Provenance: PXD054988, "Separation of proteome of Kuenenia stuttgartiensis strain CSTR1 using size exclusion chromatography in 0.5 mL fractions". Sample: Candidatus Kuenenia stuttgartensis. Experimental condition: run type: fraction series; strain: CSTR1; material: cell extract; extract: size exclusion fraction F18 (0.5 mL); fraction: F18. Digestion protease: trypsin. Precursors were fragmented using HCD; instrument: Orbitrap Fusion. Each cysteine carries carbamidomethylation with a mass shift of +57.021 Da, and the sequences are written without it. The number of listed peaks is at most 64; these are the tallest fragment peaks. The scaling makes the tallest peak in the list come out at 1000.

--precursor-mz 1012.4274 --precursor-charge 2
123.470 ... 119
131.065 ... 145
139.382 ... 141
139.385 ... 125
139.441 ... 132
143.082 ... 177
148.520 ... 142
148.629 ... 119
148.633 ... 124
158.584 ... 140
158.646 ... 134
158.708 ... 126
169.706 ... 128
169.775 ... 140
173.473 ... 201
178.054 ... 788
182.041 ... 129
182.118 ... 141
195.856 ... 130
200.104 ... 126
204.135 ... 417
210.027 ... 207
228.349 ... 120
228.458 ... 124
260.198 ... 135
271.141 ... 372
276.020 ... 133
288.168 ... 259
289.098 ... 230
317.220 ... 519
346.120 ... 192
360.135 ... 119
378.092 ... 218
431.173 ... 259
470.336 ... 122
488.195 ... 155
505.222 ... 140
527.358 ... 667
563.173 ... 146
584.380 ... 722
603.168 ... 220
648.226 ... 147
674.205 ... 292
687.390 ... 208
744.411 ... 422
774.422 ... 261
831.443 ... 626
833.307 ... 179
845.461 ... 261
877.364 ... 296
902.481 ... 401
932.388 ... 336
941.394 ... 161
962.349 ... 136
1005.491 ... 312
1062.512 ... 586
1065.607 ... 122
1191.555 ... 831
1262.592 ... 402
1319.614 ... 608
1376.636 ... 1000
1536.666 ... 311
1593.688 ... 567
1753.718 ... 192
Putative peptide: not identified
Observed mass: 2022.840 Da